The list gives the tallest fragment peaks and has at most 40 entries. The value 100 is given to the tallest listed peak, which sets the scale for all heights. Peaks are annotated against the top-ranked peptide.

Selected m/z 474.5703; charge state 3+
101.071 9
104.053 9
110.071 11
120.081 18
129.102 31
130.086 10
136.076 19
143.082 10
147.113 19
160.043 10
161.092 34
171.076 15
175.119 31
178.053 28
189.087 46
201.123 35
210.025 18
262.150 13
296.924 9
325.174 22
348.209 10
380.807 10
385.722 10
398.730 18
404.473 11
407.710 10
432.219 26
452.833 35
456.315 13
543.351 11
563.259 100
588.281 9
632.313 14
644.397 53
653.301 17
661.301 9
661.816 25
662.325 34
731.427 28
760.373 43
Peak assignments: [(175.119, "y1"), (432.219, "y3"), (563.259, "y4"), (662.325, "y5"), (588.281, "y9++"), (661.816, "y10++"), (632.313, "b5"), (760.373, "b6"), (653.301, "y10-NH3++"), (101.071, "Q immonium"), (104.053, "M immonium"), (120.081, "F immonium")]
Suggested sequence: VFRDNQVMQER, 0.99
Mods: none | Chemical formula: C59H96N20O19S | Monoisotopic mass: 1420.6881 Da | Precursor mass error: +0.7 ppm | Bond coverage: 7 of 10 | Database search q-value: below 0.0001 | Observed mass: 1420.689 Da | Order not shown by the fragments: R3-N5, Q9-E10

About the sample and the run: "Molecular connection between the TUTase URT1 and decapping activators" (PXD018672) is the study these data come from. Sample: Arabidopsis thaliana. Protein digestion was performed with trypsin.